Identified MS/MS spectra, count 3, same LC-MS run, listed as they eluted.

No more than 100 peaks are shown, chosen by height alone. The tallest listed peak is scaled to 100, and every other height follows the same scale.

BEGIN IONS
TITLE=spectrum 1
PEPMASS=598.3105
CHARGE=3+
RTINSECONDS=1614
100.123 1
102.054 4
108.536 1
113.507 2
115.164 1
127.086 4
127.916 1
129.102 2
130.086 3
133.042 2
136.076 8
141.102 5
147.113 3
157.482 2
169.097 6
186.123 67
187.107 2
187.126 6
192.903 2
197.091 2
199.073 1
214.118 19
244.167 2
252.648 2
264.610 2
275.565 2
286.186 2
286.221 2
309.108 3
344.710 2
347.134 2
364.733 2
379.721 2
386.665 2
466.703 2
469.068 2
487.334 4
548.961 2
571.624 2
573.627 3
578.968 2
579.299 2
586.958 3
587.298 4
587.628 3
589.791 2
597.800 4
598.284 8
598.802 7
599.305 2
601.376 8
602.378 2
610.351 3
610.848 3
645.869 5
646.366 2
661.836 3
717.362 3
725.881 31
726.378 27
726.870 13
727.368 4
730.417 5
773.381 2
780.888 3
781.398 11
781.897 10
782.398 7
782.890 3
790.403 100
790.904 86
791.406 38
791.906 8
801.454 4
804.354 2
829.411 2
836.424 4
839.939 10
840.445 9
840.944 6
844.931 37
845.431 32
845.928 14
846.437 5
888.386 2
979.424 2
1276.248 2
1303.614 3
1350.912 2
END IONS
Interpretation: NVEC[Carbamidomethyl]ARVYAENAIRK
Est. probability: 99%
Other candidates: none found
From protein: Charged multivesicular body protein 1a (CHMP1A, Q9HD42)
Peaks accounted for:
102.054  Imm-E
129.102  y1-H2O
130.086  y1-NH3
133.042  Imm-C(cam)
136.076  Imm-Y
147.113  y1
186.123  a2
187.126  a2 M+1
197.091  b2-NH3
214.118  b2
244.167  y4^2+
286.186  y2-NH3
487.334  y4
601.376  y5
602.378  y5 M+1
610.351  y10^2+
610.848  y10^2+ M+1
645.869  y11^2+
646.366  y11^2+ M+1
717.362  y12-NH3^2+
725.881  y12^2+
726.378  y12^2+ M+1
730.417  y6
781.398  y13-H2O^2+
781.897  y13-H2O^2+ M+1
782.398  y13-H2O^2+ M+2
790.403  y13^2+
790.904  y13^2+ M+1
791.406  y13^2+ M+2
791.906  y13^2+ M+3
801.454  y7
839.939  y14^2+
840.445  y14^2+ M+1
840.944  y14^2+ M+2

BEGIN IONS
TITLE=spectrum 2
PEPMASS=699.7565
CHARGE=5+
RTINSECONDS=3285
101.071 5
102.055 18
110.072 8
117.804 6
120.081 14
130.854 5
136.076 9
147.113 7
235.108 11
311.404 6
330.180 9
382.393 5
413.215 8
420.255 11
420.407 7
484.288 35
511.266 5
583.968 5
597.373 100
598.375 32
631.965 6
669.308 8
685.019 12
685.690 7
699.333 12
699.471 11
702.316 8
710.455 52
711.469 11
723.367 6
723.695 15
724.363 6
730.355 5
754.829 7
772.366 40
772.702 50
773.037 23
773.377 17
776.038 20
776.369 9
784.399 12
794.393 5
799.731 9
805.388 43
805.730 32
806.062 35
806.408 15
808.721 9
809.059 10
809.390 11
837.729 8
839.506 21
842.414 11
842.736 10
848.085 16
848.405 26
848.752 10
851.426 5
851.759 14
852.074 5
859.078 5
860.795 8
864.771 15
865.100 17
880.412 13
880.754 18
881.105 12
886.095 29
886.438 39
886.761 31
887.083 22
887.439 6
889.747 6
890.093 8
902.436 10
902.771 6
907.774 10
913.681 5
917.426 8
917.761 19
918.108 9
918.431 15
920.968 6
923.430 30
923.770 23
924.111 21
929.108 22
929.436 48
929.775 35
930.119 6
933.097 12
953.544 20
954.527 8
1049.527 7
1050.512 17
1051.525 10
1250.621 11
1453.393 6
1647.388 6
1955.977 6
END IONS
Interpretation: IRVDIIENQVM[Oxidation]DFRTQLIRLC[Carbamidomethyl]YSSDHEK
Est. probability: 90%
Other candidates: none found
From protein: Glutathione S-transferase Mu 3 (GSTM3, P21266)
Peaks accounted for:
101.071  Imm-Q
102.055  Imm-E
110.072  Imm-H
120.081  Imm-F
136.076  Imm-Y
147.113  y1
413.215  y3
420.255  b7^2+
484.288  b4
583.968  y14^3+
597.373  b5
598.375  b5 M+1
685.019  y16^3+
702.316  y6
710.455  b6
723.367  y17^3+
772.366  y18^3+
772.702  y18^3+ M+1
773.037  y18^3+ M+2
773.377  y18^3+ M+3
805.388  y19^3+
805.730  y19^3+ M+1
806.062  y19^3+ M+2
839.506  b7
848.085  y20^3+
886.095  y21^3+
886.438  y21^3+ M+1
929.108  y22^3+
929.436  y22^3+ M+1
929.775  y22^3+ M+2
953.544  b8

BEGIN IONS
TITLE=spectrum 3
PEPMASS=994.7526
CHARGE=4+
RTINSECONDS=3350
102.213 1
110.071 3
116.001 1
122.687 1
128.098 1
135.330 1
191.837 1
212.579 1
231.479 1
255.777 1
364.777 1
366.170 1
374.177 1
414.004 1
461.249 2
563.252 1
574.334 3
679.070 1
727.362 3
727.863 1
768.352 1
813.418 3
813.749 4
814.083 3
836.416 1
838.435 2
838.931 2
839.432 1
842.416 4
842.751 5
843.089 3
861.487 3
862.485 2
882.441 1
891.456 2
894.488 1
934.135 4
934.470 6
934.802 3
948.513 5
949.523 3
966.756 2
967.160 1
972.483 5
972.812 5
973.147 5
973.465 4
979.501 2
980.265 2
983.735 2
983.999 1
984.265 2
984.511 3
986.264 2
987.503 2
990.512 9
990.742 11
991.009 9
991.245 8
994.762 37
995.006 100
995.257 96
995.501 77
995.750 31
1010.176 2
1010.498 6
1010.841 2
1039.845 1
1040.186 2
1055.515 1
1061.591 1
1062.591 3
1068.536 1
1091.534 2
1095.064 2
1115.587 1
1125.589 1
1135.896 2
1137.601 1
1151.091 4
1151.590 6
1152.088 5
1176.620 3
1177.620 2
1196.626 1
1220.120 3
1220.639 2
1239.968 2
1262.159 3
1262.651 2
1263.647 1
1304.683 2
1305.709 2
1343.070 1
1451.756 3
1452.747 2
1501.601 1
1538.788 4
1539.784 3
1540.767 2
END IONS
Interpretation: DQVQQARRQVEDLQATFSSIHSFQDLSSSILAQSR
Est. probability: 90%
Other candidates: none found
From protein: Perilipin-3 (PLIN3, O60664)
Peaks accounted for:
110.071  Imm-H
461.249  y4
574.334  y5
727.362  b12^2+
727.863  b12^2+ M+1
813.418  b21^3+
813.749  b21^3+ M+1
814.083  b21^3+ M+2
838.435  y15^2+
838.931  y15^2+ M+1
839.432  y15^2+ M+2
842.416  b22^3+
842.751  b22^3+ M+1
843.089  b22^3+ M+2
861.487  y8
862.485  y8 M+1
891.456  b23^3+
934.135  b24^3+
934.470  b24^3+ M+1
934.802  b24^3+ M+2
948.513  y9
949.523  y9 M+1
972.483  b25^3+
972.812  b25^3+ M+1
973.147  b25^3+ M+2
973.465  y18-NH3^2+
990.512  parent-NH3^4+
994.762  parent^4+
995.006  parent^4+ M+1
995.257  parent^4+ M+2
995.501  parent^4+ M+3
1010.176  b26^3+
1055.515  y19^2+
1061.591  y10
1151.091  b20^2+
1151.590  b20^2+ M+1
1152.088  b20^2+ M+2
1176.620  y11
1177.620  y11 M+1
1196.626  y22-H2O^2+
1262.159  y23^2+
1262.651  y23^2+ M+1
1304.683  y12
1451.756  y13
1452.747  y13 M+1
1538.788  y14
1539.784  y14 M+1

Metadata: Biological source: Homo sapiens. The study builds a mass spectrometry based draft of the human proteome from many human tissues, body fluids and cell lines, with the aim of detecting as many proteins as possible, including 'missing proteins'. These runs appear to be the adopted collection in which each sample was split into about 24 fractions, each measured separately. The peptides come from proteins digested with trypsin. Fragmented by HCD.